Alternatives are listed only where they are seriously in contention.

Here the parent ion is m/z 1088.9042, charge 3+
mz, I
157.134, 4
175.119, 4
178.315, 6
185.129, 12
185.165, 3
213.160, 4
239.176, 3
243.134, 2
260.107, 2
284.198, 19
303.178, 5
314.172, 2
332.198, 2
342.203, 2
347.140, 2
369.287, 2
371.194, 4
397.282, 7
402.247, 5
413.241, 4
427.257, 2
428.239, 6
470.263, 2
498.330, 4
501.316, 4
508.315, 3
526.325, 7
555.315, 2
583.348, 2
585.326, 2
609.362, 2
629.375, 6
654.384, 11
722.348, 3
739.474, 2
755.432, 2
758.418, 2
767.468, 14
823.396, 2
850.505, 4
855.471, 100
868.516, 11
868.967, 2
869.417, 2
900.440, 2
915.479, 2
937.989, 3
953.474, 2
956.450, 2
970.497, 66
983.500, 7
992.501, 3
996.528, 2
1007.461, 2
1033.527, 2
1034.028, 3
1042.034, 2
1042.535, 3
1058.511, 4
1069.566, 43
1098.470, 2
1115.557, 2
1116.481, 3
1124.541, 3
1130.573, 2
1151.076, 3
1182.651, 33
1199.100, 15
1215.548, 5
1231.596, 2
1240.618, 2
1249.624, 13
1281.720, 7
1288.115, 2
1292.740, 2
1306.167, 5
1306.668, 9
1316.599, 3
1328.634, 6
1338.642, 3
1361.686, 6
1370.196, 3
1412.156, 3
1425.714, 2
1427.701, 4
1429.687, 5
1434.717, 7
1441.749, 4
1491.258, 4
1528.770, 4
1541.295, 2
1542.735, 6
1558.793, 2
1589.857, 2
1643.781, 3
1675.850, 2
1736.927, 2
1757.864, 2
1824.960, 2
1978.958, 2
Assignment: ALVLEQLTPALHSTN[Deamidated]FSC[Carbamidomethyl]VLVDPEQVVQR (95%)
Elemental formula: C144H234N38O46S
Theoretical neutral mass: 3263.6860 Da
Mass error: +1.5 ppm
Cleavages seen: 23 of 28
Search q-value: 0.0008
Protein: Interleukin-18-binding protein (IL18BP, O95998)
Residues: 133-161
Precursor neutral mass: 3263.691 Da
Marked peaks:
157.13 a2
175.12 y1
185.13 b2
185.17 internal-LV-28
213.16 internal-LV
243.13 internal-LE
260.11 internal-C[Carbamidomethyl]V
284.20 b3
303.18 y2
342.20 internal-VLE
347.14 internal-SC[Carbamidomethyl]V
369.29 a4
371.19 internal-LEQ
397.28 b4
402.25 y3
427.26 internal-VLVD
428.24 y7^2+
470.26 internal-VLEQ
498.33 a5
501.32 y4
508.32 b5-18
526.33 b5
629.38 y5
654.38 b6
739.47 a7
758.42 y6
767.47 b7
850.51 b8-18
855.47 y7
868.52 b8
868.97 b16^2+
953.47 y8-17
970.50 y8
983.50 b18-18^2+
992.50 b18^2+
1033.53 b19-17^2+
1034.03 b19-17^2+ isotope
1042.03 b19^2+
1042.54 b19^2+ isotope
1058.51 y18^2+
1069.57 y9
1182.65 y10
1199.10 y21^2+
1240.62 y22-18^2+
1249.62 y22^2+
1281.72 y11
1306.17 y23^2+
1306.67 y23^2+ isotope
1361.69 y24-17^2+
1370.20 y24^2+
1425.71 y25-18^2+
1434.72 y25^2+
1441.75 y12
1491.26 y26^2+
1528.77 y13
1589.86 b15
1675.85 y14
1736.93 b16
1978.96 y17

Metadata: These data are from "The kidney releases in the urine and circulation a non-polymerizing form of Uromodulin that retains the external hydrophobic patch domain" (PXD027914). Source organism: Homo sapiens. The sample: method: Orbitrap Fusion Lumos, trypsin digest, EThcD. enzyme=trypsin. The fragmentation method was HCD.